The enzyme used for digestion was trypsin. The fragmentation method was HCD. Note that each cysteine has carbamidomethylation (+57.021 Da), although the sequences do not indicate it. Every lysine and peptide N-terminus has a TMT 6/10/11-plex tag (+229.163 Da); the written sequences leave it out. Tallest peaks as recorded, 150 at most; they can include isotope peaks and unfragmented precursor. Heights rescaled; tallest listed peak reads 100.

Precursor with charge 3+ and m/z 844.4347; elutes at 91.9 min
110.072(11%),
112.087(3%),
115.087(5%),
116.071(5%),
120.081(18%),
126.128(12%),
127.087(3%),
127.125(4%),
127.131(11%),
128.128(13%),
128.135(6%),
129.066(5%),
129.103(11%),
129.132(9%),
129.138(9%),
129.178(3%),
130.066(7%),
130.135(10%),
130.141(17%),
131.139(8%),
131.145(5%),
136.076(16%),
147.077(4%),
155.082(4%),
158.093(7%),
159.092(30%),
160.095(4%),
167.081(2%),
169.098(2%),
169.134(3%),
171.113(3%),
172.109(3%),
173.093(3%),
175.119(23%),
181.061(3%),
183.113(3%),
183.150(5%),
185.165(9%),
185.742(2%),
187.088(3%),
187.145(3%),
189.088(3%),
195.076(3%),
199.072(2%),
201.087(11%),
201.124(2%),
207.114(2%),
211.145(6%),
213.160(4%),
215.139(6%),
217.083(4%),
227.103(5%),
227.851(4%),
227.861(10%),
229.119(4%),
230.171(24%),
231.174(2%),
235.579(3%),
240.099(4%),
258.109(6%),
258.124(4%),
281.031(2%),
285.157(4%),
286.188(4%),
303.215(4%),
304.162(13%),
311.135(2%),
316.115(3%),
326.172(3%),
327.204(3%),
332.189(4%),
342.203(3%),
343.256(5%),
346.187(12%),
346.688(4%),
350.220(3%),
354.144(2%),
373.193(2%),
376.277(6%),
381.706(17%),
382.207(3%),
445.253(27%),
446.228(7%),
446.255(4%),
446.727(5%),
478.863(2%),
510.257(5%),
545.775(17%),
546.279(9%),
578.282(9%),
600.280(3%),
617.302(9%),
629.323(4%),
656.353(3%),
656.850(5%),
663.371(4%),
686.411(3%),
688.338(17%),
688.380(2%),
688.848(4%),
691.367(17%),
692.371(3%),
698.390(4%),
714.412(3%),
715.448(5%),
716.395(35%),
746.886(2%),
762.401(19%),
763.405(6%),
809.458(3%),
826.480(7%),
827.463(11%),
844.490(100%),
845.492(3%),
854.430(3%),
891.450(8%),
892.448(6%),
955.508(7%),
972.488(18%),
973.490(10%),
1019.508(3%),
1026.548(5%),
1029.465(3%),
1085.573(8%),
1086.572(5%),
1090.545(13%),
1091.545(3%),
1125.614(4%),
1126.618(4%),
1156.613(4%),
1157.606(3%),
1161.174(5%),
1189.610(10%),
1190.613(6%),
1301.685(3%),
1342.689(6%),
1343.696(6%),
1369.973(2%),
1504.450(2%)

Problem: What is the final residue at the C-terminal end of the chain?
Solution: R, arginine.

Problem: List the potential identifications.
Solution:
1. SM[Oxidation]NLAEQAVWALGNIAGDGAAAR (prob. 0.99)

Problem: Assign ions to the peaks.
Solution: 159.09 -> immonium W, 445.25 -> y5+, 230.17 -> tag ion, 175.12 -> y1+, 762.40 -> b5+, 972.49 -> y11+, 688.34 -> y8+, 691.37 -> b4+, 130.14 -> tag reporter, 1090.55 -> b8+, 128.13 -> tag reporter, 126.13 -> tag reporter, 127.13 -> tag reporter, 1189.61 -> b9+, 973.49 -> y11+ iso1, 130.14 -> tag reporter, 129.13 -> tag reporter, 129.14 -> tag reporter, 617.30 -> y7+, 578.28 -> b3+, 1085.57 -> y12+, 891.45 -> b6+, 131.14 -> tag reporter, 446.23 -> b2-H2O+, 158.09 -> y1-NH3+, 955.51 -> b7-CH4SO+, 1342.69 -> y14+, 892.45 -> b6+ iso1, 1343.70 -> y14+ iso1, 128.14 -> tag reporter, 1190.61 -> b9+ iso1, 763.41 -> b5+ iso1, 131.15 -> tag reporter, 1086.57 -> y12+ iso1, 1026.55 -> b8-CH4SO+, 1156.61 -> y13+, 127.13 -> tag reporter, 285.16 -> int(LGN), 1125.61 -> b9-CH4SO+, 1126.62 -> b9-CH4SO+ iso1, 663.37 -> a4+, 160.10 -> immonium W iso1, 446.26 -> y5+ iso1, 1019.51 -> b7+, 692.37 -> b4+ iso1, 1091.55 -> b8+ iso1, 112.09 -> immonium R-NH3, 600.28 -> y7-NH3+, 231.17 -> tag ion iso1

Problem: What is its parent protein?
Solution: Importin subunit alpha (Pen, P52295), residues 168 to 190.

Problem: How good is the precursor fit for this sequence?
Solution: Error in ppm: +0.9 (calculated m/z 844.4340).